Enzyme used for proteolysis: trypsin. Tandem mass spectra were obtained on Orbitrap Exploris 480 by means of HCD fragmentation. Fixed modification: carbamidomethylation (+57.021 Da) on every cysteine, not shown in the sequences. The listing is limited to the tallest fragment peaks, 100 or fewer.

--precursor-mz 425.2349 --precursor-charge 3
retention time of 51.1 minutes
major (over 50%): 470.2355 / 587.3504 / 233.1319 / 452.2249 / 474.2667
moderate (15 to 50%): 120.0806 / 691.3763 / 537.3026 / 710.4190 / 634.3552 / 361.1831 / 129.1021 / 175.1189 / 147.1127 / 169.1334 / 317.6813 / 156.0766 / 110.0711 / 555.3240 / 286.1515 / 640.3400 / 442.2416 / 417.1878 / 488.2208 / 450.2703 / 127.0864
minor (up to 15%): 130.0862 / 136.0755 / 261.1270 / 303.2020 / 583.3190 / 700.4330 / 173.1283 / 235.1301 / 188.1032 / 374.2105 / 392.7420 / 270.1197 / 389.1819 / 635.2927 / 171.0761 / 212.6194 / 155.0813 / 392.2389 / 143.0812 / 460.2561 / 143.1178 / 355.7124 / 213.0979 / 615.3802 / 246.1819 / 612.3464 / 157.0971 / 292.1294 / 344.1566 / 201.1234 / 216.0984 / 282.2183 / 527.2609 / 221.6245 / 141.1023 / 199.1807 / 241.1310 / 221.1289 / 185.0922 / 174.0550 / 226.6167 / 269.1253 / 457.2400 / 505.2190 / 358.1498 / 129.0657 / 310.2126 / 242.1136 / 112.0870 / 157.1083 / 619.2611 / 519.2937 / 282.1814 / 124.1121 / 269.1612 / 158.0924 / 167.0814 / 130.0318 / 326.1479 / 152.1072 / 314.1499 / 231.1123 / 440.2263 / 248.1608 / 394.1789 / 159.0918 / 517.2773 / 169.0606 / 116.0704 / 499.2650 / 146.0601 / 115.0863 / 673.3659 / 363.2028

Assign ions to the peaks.
Imm-R-NH3 (112.09), Imm-F (120.08), y1-H2O (129.10), y1-NH3 (130.09), y1 (147.11), y3++ (152.11), b4-H2O++ (226.62), int(GPS) (242.11), y2 (246.18), b2-NH3 (269.13), b2 (286.15), int(SFG) (292.13), y3 (303.20), y6++ (317.68), int(GPSF) (389.18), a4 (442.24), y4 (450.27), b4-H2O (452.22), b4 (470.24), y5-H2O (519.29), y5 (537.30), a5 (555.32), b5 (583.32), a6 (612.35), y6 (634.36), b6 (640.34), y7-H2O (673.37), y7 (691.38)

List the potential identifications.
REPSLGPSFGVK
Assignment confidence: very strong
Close rivals: none

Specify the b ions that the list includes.
b2, b4, b5 and b6.

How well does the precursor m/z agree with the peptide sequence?
Theoretical m/z = 425.2348, thus error = +0.2 ppm.

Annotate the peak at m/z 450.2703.
Assignment for m/z 450.2703: y4, i.e. the last 4 residues (FGVK), charge 1+.

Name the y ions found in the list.
y1, y2, y3, y4, y5, y6 and y7.